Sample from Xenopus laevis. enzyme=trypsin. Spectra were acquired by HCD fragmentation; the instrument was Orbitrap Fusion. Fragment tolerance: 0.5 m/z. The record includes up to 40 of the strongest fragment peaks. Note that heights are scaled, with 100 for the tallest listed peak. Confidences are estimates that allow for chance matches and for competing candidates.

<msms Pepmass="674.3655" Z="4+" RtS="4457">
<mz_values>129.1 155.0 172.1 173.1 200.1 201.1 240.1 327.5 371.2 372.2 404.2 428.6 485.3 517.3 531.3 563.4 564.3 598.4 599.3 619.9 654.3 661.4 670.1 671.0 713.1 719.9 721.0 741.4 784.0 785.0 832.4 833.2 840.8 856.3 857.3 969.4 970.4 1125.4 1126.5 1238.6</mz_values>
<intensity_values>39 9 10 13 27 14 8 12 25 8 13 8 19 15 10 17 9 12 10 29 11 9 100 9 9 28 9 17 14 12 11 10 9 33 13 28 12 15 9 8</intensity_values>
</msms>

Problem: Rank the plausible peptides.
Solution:
1) QATEQAKEEIKTVLGVLDSHLQTR (99%)

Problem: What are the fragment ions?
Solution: 172.1 (a2); 200.1 (b2); 371.2 (y6(2+)); 404.2 (y3); 428.6 (y7(2+)); 485.3 (y8(2+)); 517.3 (y4); 563.4 (y10(2+)); 619.9 (y11(2+) or b11-18(2+)); 654.3 (y5); 670.1 (parent-18(4+)); 713.1 (y19(3+)); 719.9 (y13(2+) or b13-18(2+)); 741.4 (y6); 784.0 (y14(2+)); 832.4 (y22(3+) or y15-17(2+)); 840.8 (y15(2+) or b23(3+)); 856.3 (y7 or y23(3+)); 969.4 (y8 or y17(2+)); 1125.4 (y10); 1126.5 (y10 M+1); 1238.6 (y11)

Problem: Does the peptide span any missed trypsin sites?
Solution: 2 found, after K7 and K11.

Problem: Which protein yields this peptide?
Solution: p47 (Q5XH49), residues 137 to 160; it is shared, with other genes numbering 2.